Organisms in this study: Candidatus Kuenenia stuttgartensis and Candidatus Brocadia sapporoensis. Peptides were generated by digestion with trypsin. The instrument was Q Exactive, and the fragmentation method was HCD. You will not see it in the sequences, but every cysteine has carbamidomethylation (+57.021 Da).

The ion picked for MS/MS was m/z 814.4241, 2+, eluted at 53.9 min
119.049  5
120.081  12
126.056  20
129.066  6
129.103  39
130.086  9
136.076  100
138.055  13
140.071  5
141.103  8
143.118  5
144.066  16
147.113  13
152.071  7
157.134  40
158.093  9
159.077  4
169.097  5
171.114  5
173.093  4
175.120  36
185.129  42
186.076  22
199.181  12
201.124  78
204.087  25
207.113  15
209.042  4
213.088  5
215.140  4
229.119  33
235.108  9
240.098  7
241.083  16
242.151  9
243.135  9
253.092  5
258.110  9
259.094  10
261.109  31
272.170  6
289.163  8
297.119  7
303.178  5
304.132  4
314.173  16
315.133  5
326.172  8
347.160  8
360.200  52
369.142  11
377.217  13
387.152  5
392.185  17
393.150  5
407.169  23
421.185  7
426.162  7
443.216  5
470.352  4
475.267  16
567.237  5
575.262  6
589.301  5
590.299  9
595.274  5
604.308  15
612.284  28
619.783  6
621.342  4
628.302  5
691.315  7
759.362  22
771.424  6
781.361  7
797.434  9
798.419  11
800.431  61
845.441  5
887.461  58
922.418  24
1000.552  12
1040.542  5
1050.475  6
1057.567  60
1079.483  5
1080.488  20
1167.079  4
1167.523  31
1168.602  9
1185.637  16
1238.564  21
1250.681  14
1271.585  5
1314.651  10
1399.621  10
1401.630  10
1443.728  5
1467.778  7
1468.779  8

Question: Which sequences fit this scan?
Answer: ALEEQGLSPVESVNR
Probability correct: 0.99

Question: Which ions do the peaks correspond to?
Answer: y7 at 800.431; y10 at 1057.567; y8 at 887.461; b2 at 185.129; a2 at 157.134; y1 at 175.120; y11 at 1185.637; y4 at 475.267; b3 at 314.173; y5 at 604.308; y9 at 1000.552; EEQ-H2O internal at 369.142; y1-NH3 at 158.093; y11-NH3 at 1168.602; PVE internal at 326.172; y2 at 289.163; EQG-H2O internal at 297.119; EEQ internal at 387.152; b4 at 443.216; y13 at 1443.728; y10-NH3 at 1040.542; EQG internal at 315.133; b6 at 628.302
Apparently also in the isolation window: DIYASGTYFHDGGAR, charge 2, m/z 815.37; its peaks: b2 at 229.119; y3 at 303.178; y4 at 360.200; b3 at 392.185; y6 at 612.284; y7 at 759.362; y8 at 922.418; y10 at 1080.488; y11 at 1167.523; y12 at 1238.564; y13 at 1401.630